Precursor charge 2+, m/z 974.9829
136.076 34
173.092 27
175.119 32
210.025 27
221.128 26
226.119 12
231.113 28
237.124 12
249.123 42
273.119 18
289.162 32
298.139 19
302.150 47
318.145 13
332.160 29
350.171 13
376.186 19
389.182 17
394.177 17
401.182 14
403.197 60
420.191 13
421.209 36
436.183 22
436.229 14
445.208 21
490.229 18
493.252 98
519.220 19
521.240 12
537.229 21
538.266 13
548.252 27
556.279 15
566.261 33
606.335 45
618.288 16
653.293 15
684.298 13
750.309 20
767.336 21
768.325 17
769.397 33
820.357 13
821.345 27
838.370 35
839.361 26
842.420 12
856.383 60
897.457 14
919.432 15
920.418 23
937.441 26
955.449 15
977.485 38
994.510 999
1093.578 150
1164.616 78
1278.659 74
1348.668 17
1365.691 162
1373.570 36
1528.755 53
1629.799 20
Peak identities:
175.119,y1
289.162,y2
436.229,y3
493.252,y4
606.335,y5
769.397,y6
897.457,y7
994.510,y8
1093.578,y9
1164.616,y10
1278.659,y11
1365.691,y12
1528.755,y13
1629.799,y14
173.092,b2
421.209,b4
856.383,b8
955.449,b9
977.485,y8-NH3
1348.668,y12-NH3
302.150,b3-H2O
403.197,b4-H2O
566.261,b5-H2O
653.293,b6-H2O
767.336,b7-H2O
768.325,b7-NH3
838.370,b8-H2O
839.361,b8-NH3
937.441,b9-H2O
221.128,internal-TF-CO
226.119,internal-PQ
231.113,internal-TF-H2O
249.123,internal-TF
273.119,internal-SNA
332.160,internal-TFT-H2O
350.171,internal-TFT
389.182,internal-PQY
436.183,internal-YSNA
136.076,immonium Y
Likeliest peptide: ATFTYSNAVPQYLGFNR
Estimated confidence: 99%
Not ruled out: none in contention
Modifications: none | Calculated mass: 1947.9479 Da | Explained intensity: 85% | Bond coverage: 15 of 16 | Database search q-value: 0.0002 | Source protein: Uncharacterized protein (PLOB_00040615, A0ABN8PA30) | Protein positions: 158-174 | Precursor neutral mass: 1947.951 Da

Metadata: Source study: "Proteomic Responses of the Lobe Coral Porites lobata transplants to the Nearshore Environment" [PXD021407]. Source organism: Porites lobata. Experimental condition: material: coral fragment; extract: host S9 post-mitochondrial protein fraction, tryptic digest. The digest was prepared with trypsin. Instrument: Q Exactive (fragmentation by HCD).